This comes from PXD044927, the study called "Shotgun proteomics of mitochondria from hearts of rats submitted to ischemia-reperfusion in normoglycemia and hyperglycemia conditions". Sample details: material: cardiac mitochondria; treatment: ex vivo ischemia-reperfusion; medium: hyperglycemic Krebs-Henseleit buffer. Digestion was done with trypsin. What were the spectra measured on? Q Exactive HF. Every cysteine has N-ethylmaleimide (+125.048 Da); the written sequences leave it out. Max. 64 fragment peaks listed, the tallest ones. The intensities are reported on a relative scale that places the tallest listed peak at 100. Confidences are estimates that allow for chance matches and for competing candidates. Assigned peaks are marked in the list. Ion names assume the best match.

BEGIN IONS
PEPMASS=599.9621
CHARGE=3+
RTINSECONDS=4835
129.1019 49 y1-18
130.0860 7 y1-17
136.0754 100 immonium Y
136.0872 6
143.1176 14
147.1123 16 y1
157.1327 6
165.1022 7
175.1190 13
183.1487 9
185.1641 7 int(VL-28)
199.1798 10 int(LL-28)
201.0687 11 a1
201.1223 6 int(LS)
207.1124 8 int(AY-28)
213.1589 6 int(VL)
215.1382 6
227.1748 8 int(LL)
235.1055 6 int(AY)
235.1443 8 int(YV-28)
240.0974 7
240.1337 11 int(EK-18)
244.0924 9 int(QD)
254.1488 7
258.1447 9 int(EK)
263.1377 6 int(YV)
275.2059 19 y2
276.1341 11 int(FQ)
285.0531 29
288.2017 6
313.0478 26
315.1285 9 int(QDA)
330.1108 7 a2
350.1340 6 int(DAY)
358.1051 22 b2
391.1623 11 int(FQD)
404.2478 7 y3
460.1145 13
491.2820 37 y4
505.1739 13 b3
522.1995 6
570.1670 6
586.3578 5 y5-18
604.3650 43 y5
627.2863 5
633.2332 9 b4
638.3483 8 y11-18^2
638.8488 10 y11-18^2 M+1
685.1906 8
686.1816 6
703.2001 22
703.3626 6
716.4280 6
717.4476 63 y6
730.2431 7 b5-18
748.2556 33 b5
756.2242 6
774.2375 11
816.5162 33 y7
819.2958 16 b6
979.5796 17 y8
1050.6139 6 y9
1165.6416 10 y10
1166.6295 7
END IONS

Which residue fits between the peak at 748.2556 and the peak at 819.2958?
The peaks are 71.0402 apart, matching alanine (A) with residue mass 71.0371.

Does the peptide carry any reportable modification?
No, there is none to report.

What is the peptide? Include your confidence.
1) CEFQDAYVLLSEKK (99%)

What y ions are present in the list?
y1, y2, y3, y4, y5, y6, y7, y8, y9 and y10.

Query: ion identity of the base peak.
The identity of the m/z 136.0754 peak is immonium Y: the immonium ion of tyrosine.

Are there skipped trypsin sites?
It contains 1, located after K13.

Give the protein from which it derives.
60 kDa heat shock protein, mitochondrial (Hspd1, P63039), residues 237 to 250 (shared; other genes: 1).